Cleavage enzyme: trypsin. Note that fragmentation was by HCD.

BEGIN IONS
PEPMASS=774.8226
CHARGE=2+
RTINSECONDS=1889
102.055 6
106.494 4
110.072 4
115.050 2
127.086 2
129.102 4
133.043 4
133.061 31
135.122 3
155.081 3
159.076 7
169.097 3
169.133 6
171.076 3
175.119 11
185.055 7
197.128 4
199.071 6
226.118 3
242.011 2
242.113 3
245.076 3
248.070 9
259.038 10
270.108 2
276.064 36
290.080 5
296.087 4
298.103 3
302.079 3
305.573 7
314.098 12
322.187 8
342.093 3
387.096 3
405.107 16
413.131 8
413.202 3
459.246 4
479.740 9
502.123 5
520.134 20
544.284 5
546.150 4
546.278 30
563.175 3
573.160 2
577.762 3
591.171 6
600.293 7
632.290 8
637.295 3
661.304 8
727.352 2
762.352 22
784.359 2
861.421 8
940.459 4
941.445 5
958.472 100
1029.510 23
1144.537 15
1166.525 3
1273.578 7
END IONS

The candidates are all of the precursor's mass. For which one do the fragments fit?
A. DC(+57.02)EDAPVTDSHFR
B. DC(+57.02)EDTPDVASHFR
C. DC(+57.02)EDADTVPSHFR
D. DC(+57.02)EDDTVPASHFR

Selected: A, DC(+57.02)EDAPVTDSHFR. The matched b and y ions number 17 for A, 11 for B, 14 for C and 11 for D.

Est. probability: 99%
Matched peaks:
958.472: y8
276.064: b2
546.278: y4
1029.510: y9
762.352: y6
520.134: b4
405.107: b3
1144.537: y10
175.119: y1
248.070: a2
479.740: y8++
861.421: y7
322.187: y2
661.304: y5
1273.578: y11
102.055: immonium E
591.171: b5
169.133: internal PV-CO
290.080: internal C(+57.02)E
502.123: b4-H2O
941.445: y8-NH3
459.246: y3
133.043: immonium C(cam)
110.072: immonium H
940.459: y8-H2O
197.128: internal PV
245.076: internal ED
169.097: internal AP
413.202: internal PVTD
563.175: a5
637.295: y11++
387.096: b3-H2O
573.160: b5-H2O